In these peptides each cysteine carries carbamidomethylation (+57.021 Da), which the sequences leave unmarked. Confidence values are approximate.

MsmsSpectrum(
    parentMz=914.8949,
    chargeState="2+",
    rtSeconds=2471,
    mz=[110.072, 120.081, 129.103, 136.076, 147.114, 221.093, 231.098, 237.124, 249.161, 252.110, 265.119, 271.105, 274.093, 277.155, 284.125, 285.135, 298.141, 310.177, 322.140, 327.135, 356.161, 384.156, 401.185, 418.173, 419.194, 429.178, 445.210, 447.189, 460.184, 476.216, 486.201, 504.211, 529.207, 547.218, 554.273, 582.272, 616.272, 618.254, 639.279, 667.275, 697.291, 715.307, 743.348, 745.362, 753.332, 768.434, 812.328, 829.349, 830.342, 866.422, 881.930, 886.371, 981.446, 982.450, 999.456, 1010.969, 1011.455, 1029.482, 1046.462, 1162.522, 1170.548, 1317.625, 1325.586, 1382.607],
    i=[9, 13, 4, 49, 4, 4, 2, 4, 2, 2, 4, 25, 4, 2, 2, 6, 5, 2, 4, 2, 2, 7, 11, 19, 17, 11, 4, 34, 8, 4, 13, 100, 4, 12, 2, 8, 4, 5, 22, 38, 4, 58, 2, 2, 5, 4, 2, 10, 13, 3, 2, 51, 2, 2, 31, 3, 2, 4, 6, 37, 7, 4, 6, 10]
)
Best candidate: [Gln->pyro-Glu]-QATYGYYLGNPAEFHD
Assignment confidence: almost certain
Competing matches: -
Formula: C85H109N19O27
Calculated monoisotopic mass: 1827.7740 Da
Matched intensity: 88%
Bond coverage: 12 of 15
Protein: Reticulocalbin-1 (RCN1, Q15293)
Species: Homo sapiens
Assignments:
110.072 → imm. H
120.081 → imm. F
136.076 → imm. Y
221.093 → int YG
237.124 → int TY-CO
249.161 → int YL-CO
265.119 → int TY
271.105 → y(2)
277.155 → int YL
284.125 → b(3)
285.135 → int FH
298.141 → int PAE
322.140 → int TYG
327.135 → int YY
384.156 → int YGY
418.173 → y(3)
419.194 → a(4)
429.178 → b(4)-H2O
445.210 → int PAEF
447.189 → b(4)
476.216 → a(5)
486.201 → b(5)-H2O
504.211 → b(5)
529.207 → y(4)-H2O
547.218 → y(4)
582.272 → int PAEFH
618.254 → y(5)
639.279 → a(6)
667.275 → b(6)
697.291 → y(6)-H2O
715.307 → y(6)
812.328 → b(7)-H2O
829.349 → y(7)
830.342 → b(7)
886.371 → y(8)
981.446 → y(9)-H2O
982.450 → y(9)-H2O M+1
999.456 → y(9)
1162.522 → y(10)
1325.586 → y(11)
1382.607 → y(12)

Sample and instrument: The analysed material came from Homo sapiens. Method used for fragmentation: HCD.